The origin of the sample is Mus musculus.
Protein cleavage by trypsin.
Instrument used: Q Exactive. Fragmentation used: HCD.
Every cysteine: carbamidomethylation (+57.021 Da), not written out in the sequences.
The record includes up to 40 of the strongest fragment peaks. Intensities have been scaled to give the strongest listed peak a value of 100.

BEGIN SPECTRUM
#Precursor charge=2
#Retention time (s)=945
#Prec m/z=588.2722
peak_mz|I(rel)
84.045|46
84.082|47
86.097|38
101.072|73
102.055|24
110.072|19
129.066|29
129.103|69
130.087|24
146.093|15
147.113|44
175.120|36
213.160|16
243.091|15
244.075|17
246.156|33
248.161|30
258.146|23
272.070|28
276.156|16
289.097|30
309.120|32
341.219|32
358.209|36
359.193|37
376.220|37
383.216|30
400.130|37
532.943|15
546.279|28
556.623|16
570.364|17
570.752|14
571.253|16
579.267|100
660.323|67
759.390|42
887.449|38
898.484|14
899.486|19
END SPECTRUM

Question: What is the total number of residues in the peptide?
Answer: It has 9 residues.

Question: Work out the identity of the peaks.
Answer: 84.045: Q-NH3 immonium; 101.072: a1; 110.072: H immonium; 175.120: y1; 246.156: y2; 272.070: b2-NH3; 289.097: b2; 383.216: y3; 400.130: b3-NH3; 546.279: y4; 579.267: prec-H2O++; 660.323: y5; 759.390: y6; 887.449: y7

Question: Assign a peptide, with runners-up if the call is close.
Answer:
* QCQVNYHAR (near certain)

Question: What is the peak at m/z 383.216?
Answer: m/z 383.216: y3, the last 3 residues (HAR), charge 1+.

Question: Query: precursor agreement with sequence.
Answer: Expected m/z 588.2724; deviation -0.3 ppm.